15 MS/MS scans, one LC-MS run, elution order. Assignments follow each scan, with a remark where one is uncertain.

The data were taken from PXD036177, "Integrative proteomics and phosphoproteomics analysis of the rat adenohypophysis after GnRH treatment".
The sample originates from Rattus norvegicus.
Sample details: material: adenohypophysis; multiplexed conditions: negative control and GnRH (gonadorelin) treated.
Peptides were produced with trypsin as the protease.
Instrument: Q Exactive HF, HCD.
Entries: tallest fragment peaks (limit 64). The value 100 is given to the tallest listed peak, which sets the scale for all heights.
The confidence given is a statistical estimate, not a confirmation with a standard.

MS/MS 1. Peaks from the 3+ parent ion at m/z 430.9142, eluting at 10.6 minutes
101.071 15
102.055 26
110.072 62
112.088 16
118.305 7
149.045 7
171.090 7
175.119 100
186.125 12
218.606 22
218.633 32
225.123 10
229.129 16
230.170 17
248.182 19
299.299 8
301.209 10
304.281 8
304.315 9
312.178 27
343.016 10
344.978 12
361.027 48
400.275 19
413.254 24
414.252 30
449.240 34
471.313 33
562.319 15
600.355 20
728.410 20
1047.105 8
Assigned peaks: 175.119 -> y1, 312.178 -> y2, 449.240 -> y3, 225.123 -> y3^2, 562.319 -> y4, 301.209 -> b1, 400.275 -> b2, 471.313 -> b3, 600.355 -> b4, 728.410 -> b5, 101.071 -> imm. Q, 102.055 -> imm. E, 110.072 -> imm. H, 112.088 -> imm. R-NH3, 230.170 -> intact tag
Best candidate: (tmt)-AVAEQLHHR isolated at M+1
Conf.: fairly confident

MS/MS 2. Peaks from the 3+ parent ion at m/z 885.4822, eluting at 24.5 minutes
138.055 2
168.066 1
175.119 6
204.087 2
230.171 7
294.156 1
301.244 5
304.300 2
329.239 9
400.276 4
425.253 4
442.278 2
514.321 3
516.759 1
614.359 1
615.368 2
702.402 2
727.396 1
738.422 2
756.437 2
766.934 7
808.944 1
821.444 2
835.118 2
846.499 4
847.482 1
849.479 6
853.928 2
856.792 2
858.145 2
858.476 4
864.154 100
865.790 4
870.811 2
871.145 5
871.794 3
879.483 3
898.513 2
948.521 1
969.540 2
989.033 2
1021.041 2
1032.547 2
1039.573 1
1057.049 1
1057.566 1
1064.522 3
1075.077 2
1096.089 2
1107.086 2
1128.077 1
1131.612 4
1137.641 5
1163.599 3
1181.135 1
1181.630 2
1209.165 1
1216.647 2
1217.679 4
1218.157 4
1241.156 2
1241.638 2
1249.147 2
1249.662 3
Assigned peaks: 175.119 -> y1, 442.278 -> y4, 614.359 -> y6, 1128.077 -> y23^2, 329.239 -> b1, 400.276 -> b2, 514.321 -> b3, 615.368 -> b4, 702.402 -> b5, 1032.547 -> b8, 1163.599 -> b9, 1021.041 -> b19^2, 1107.086 -> b21^2, 425.253 -> y4-NH3, 301.244 -> a1, 879.483 -> prec-H2O^3, 230.171 -> intact tag
Best candidate: (tmt)-VANTSTQTMGPR(me)PAAAATAATPAVR
Conf.: doubtful

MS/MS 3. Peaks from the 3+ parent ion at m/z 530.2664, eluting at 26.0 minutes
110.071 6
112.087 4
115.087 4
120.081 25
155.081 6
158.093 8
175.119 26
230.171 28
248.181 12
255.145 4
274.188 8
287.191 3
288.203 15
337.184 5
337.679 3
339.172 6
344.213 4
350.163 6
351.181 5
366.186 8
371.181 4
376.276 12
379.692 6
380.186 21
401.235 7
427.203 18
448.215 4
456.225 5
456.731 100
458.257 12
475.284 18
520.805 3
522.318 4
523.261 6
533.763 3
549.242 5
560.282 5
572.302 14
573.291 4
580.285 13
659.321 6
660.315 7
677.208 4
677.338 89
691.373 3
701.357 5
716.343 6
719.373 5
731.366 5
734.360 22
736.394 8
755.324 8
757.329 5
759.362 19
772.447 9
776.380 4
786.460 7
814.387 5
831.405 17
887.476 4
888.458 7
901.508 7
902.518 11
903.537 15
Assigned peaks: none
Best candidate: unassigned

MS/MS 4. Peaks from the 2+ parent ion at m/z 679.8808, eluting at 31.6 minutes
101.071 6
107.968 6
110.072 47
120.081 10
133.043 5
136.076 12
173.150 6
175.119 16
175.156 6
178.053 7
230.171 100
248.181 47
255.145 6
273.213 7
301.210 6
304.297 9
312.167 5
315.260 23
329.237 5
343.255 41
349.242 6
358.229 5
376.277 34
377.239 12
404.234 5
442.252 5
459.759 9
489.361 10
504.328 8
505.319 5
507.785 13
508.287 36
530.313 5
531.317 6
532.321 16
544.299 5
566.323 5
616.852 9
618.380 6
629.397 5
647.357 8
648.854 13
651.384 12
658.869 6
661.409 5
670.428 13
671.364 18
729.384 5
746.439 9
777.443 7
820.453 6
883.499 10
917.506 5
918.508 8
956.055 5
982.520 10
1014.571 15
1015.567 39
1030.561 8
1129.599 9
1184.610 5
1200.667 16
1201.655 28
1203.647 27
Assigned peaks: 175.119 -> y1, 982.520 -> y8, 377.239 -> b1, 618.380 -> b3, 746.439 -> b4, 883.499 -> b5, 442.252 -> b5^2, 1030.561 -> b6, 544.299 -> b7^2, 255.145 -> y2-NH3, 312.167 -> y3-NH3, 349.242 -> a1, 671.364 -> prec-NH3^2, 101.071 -> imm. Q, 110.072 -> imm. H, 120.081 -> imm. F, 230.171 -> intact tag
Best candidate: (tmt)-FLQQHFGPR
Conf.: fairly confident

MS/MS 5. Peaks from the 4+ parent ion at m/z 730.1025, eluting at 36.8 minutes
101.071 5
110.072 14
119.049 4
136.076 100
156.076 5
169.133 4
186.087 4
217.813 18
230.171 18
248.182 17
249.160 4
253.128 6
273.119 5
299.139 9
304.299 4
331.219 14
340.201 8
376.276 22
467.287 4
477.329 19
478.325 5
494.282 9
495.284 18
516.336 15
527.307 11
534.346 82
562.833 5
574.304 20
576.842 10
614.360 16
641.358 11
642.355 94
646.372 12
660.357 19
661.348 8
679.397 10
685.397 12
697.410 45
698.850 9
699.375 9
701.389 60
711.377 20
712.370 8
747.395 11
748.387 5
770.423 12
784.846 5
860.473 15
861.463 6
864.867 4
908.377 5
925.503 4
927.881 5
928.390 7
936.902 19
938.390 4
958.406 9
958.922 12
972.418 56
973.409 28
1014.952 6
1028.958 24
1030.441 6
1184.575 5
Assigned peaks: 376.276 -> y1, 477.329 -> y2, 534.346 -> y3, 697.410 -> y4, 860.473 -> y5, 660.357 -> b4, 747.395 -> b5, 1184.575 -> b9, 784.846 -> b12^2, 864.867 -> b13^2, 908.377 -> b14^2, 936.902 -> b15^2, 972.418 -> b16^2, 1028.958 -> b17^2, 516.336 -> y3-H2O, 679.397 -> y4-H2O, 340.201 -> y4-H2O^2, 642.355 -> b4-H2O, 927.881 -> b15-H2O^2, 928.390 -> b15-NH3^2, 101.071 -> imm. Q, 110.072 -> imm. H, 136.076 -> imm. Y, 230.171 -> intact tag
Best candidate: (tmt)-MLADSPPQDHSC(cam)C(cam)SGALYYGTK(tmt) isolated at M+1
Conf.: confident

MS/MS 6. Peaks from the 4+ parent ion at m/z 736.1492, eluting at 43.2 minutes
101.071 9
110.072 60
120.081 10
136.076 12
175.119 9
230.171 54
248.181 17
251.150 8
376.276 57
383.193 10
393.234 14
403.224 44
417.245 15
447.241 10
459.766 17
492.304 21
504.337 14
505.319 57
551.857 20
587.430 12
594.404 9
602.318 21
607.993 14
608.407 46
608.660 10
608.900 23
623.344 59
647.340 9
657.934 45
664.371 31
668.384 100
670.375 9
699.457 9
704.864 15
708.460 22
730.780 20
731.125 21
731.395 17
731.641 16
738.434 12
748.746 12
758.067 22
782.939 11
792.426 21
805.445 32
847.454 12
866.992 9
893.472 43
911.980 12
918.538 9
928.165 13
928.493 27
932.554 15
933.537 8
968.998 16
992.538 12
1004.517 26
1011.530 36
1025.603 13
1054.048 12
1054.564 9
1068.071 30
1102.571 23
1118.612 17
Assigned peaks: 376.276 -> y1, 505.319 -> y2, 668.384 -> y3, 805.445 -> y4, 403.224 -> y4^2, 459.766 -> y5^2, 782.939 -> y8^2, 847.454 -> y9^2, 607.993 -> y10^3, 968.998 -> y11^2, 1004.517 -> y12^2, 1054.048 -> y13^2, 1102.571 -> y14^2, 393.234 -> b1, 492.304 -> b2, 623.344 -> b3, 932.554 -> b6, 1118.612 -> b8, 866.992 -> b11^2, 1011.530 -> b13^2, 1068.071 -> b14^2, 758.067 -> b15^3, 731.395 -> prec-NH3^4, 251.150 -> LH internal, 383.193 -> PVAD internal, 647.340 -> EK(tmt)C(cam) internal, 101.071 -> imm. Q, 110.072 -> imm. H, 136.076 -> imm. Y, 230.171 -> intact tag, 731.641 -> prec-NH3^4 M+1
Best candidate: (tmt)-YVMLPVADQEK(tmt)C(cam)ELHYEK(tmt) isolated at M+2
Conf.: confident

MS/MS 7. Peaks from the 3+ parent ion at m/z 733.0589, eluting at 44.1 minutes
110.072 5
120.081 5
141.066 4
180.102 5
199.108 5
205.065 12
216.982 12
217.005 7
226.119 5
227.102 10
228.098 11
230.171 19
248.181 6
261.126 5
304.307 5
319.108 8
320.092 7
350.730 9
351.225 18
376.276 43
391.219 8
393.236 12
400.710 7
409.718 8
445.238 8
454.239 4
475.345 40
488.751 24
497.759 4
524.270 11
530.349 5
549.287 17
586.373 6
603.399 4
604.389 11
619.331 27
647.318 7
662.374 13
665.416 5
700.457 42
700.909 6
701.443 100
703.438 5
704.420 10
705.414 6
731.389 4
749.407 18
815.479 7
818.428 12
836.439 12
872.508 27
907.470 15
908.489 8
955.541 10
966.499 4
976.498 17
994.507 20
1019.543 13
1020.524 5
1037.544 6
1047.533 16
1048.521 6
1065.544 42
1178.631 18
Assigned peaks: 376.276 -> y1, 475.345 -> y2, 604.389 -> y3, 701.443 -> y4, 351.225 -> y4^2, 815.479 -> y5, 872.508 -> y6, 1019.543 -> y7, 549.287 -> b3, 662.374 -> b4, 749.407 -> b5, 836.439 -> b6, 907.470 -> b7, 994.507 -> b8, 1065.544 -> b9, 1178.631 -> b10, 955.541 -> y7-CH4SO, 731.389 -> b5-H2O, 818.428 -> b6-H2O, 976.498 -> b8-H2O, 1047.533 -> b9-H2O, 1037.544 -> a9, 199.108 -> PQ(deam)-CO internal, 205.065 -> M(ox)G internal, 227.102 -> PQ(deam) internal, 261.126 -> IM(ox) internal, 319.108 -> M(ox)GN internal, 120.081 -> imm. F, 230.171 -> intact tag
Best candidate: (tmt)-FGDLSSASAIM(ox)GNPQ(deam)VK(tmt)
Conf.: tentative
Also possible: (tmt)-FGDLSSASAIM(ox)GN(deam)PQVK(tmt) - doubtful

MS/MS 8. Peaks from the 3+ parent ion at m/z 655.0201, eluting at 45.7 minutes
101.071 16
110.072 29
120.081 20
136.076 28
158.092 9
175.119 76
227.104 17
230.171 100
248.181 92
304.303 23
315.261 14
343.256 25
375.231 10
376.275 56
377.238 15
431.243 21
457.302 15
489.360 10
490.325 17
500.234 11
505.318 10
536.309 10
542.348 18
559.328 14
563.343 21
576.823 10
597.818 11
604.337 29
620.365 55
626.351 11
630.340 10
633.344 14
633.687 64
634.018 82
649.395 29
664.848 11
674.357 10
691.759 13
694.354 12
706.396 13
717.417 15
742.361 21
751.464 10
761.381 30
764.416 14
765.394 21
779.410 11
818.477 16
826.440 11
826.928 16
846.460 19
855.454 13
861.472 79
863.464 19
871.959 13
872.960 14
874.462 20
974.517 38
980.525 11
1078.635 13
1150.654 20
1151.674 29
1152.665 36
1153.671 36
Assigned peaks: 175.119 -> y1, 375.231 -> y3, 761.381 -> y6, 874.462 -> y7, 343.256 -> b1, 457.302 -> b2, 604.337 -> b3, 717.417 -> b4, 158.092 -> y1-NH3, 315.261 -> a1, 101.071 -> imm. Q, 230.171 -> intact tag
Best candidate: (tmt)-INM(ox)LNQQIQEELSR isolated at M+2
Conf.: confident

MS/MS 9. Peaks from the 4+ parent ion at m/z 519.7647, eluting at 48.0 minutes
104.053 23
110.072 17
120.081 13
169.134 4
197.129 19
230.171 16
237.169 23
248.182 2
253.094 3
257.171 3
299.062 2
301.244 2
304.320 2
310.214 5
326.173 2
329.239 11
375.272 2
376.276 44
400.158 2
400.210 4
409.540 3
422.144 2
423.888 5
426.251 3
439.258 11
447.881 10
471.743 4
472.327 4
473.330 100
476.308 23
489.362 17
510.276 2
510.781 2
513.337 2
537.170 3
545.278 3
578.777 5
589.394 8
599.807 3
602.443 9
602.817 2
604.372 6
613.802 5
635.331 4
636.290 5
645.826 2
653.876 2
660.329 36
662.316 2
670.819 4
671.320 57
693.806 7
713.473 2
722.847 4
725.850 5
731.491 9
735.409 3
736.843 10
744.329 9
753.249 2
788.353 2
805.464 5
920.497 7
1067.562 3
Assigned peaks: 376.276 -> y1, 473.330 -> y2, 237.169 -> y2^2, 604.372 -> y3, 735.409 -> y4, 578.777 -> y7^2, 636.290 -> y8^2, 693.806 -> y9^2, 744.329 -> y10^2, 329.239 -> b1, 476.308 -> b2, 589.394 -> b3, 805.464 -> b5, 920.497 -> b6, 1067.562 -> b7, 602.817 -> b8^2, 671.320 -> b9^2, 736.843 -> b10^2, 662.316 -> b9-H2O^2, 301.244 -> a1, 422.144 -> FHD(na) internal, 537.170 -> DFHD(na) internal, 104.053 -> imm. M, 110.072 -> imm. H, 120.081 -> imm. F, 230.171 -> intact tag
Best candidate: (tmt)-VFITDDFHDMMPK(tmt) with a sodium ion in place of a proton (+21.982 Da) (unlocalised)
Conf.: fairly confident

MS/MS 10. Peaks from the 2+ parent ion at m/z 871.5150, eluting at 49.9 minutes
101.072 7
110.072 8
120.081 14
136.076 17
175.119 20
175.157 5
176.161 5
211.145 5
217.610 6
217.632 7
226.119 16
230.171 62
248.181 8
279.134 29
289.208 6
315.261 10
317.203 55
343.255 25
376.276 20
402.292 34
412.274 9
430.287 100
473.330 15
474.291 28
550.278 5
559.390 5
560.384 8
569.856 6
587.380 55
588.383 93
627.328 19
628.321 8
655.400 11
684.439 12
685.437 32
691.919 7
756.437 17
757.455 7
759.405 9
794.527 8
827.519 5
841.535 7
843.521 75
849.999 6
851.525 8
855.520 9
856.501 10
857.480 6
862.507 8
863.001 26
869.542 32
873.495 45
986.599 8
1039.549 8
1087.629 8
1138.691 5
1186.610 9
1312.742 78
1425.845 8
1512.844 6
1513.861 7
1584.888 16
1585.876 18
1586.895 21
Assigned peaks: 175.119 -> y1, 550.278 -> y4, 873.495 -> y7, 1087.629 -> y9, 1312.742 -> y11, 317.203 -> b1, 430.287 -> b2, 655.400 -> b4, 412.274 -> b2-H2O, 851.525 -> b6-H2O, 289.208 -> a1, 402.292 -> a2, 862.507 -> prec-H2O^2, 863.001 -> prec-NH3^2, 101.072 -> imm. Q, 120.081 -> imm. F, 230.171 -> intact tag
Best candidate: (tmt)-SLPQTIPLLNFNR
Conf.: confident

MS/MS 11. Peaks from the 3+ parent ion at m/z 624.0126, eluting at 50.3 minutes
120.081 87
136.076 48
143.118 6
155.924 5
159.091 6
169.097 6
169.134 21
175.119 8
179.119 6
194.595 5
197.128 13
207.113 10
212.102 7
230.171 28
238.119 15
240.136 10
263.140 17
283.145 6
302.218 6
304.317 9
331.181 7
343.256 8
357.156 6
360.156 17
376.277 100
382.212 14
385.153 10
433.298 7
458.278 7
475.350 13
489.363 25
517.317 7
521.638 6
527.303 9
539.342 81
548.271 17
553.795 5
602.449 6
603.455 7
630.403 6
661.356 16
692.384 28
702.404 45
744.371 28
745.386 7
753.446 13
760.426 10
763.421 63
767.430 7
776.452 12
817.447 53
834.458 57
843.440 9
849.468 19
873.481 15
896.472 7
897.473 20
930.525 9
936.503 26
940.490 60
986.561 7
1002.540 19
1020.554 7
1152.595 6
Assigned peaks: 376.277 -> y1, 539.342 -> y2, 702.404 -> y3, 849.468 -> y4, 936.503 -> y5, 458.278 -> b2, 692.384 -> b4, 763.421 -> b5, 834.458 -> b6, 1020.554 -> b8, 527.303 -> b3-H2O, 1002.540 -> b8-H2O, 517.317 -> a3, 120.081 -> imm. F, 136.076 -> imm. Y, 230.171 -> intact tag
Best candidate: (tmt)-DLSFAAVSFYYK(tmt) isolated at M+1
Conf.: confident

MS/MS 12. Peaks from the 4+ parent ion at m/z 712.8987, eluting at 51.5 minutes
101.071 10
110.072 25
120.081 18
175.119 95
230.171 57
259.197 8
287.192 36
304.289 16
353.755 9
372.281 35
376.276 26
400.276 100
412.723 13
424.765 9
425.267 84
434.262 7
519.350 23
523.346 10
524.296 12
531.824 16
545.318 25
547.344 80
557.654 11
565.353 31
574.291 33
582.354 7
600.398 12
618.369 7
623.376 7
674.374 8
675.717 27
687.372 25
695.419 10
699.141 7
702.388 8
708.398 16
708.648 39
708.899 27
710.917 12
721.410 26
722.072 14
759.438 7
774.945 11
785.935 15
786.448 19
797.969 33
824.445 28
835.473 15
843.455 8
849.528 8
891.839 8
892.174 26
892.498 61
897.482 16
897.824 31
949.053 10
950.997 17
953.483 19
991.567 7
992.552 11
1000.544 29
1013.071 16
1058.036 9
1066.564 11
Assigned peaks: none
Best candidate: unknown

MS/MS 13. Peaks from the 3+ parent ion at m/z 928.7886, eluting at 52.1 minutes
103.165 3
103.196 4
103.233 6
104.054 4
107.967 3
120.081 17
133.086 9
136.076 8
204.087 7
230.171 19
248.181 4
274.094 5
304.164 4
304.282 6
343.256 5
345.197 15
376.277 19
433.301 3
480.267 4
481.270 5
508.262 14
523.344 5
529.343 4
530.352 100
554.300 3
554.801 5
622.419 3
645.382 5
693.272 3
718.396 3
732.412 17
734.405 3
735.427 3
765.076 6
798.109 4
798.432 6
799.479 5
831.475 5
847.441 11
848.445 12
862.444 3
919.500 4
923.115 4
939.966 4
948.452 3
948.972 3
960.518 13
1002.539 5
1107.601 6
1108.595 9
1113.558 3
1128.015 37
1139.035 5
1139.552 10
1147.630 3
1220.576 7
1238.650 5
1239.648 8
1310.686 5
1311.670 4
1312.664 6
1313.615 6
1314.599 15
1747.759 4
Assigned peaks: none
Best candidate: none found

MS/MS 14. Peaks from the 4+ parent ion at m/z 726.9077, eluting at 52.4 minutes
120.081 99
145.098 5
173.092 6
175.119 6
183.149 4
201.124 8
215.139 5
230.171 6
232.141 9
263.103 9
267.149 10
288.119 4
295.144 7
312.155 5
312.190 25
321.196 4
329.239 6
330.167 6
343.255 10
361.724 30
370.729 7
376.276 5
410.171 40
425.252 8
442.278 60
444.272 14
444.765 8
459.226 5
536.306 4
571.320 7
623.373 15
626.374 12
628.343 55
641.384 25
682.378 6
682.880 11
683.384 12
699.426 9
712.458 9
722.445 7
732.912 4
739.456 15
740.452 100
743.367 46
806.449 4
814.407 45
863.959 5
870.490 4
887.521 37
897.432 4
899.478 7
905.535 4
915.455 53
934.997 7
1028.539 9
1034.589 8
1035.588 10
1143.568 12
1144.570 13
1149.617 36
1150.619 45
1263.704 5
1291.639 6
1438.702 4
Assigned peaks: 376.276 -> y1, 536.306 -> y2, 683.384 -> y7^2, 732.912 -> y8^2, 806.449 -> y9^2, 863.959 -> y10^2, 899.478 -> y11^2, 934.997 -> y12^2, 343.255 -> b1, 626.374 -> b4, 739.456 -> b5, 905.535 -> b7-H2O, 120.081 -> imm. F, 230.171 -> intact tag
Best candidate: (tmt)-IPADLPSIAADFVEDK(tmt)EVC(cam)K(tmt)
Conf.: confident

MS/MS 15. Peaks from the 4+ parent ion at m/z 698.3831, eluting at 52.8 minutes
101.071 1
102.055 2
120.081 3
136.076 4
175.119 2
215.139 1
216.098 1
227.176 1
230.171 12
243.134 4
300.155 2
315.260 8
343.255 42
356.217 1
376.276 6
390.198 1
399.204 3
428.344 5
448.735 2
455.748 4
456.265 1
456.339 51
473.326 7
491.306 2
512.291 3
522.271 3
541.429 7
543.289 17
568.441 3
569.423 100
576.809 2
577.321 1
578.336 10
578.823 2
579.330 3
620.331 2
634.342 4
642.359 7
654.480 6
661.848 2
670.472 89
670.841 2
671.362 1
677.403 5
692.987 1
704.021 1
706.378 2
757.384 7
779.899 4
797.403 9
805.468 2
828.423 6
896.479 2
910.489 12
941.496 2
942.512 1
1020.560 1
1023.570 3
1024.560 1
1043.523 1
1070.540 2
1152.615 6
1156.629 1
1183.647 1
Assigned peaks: 376.276 -> y1, 491.306 -> y2, 578.336 -> y3, 677.403 -> y4, 805.468 -> y5, 1020.560 -> y7, 797.403 -> b5, 399.204 -> b5^2, 896.479 -> b6, 448.735 -> b6^2, 1043.523 -> b7, 522.271 -> b7^2, 1156.629 -> b8, 578.823 -> b8^2, 779.899 -> b12^2, 577.321 -> b3-H2O, 390.198 -> b5-H2O^2, 620.331 -> b9-H2O^2, 706.378 -> b11-H2O^2, 101.071 -> imm. Q, 102.055 -> imm. E, 120.081 -> imm. F, 230.171 -> intact tag
Best candidate: (tmt)-HIN(deam)DSVFLTTAEVISQQVSDK(tmt)
Conf.: fairly confident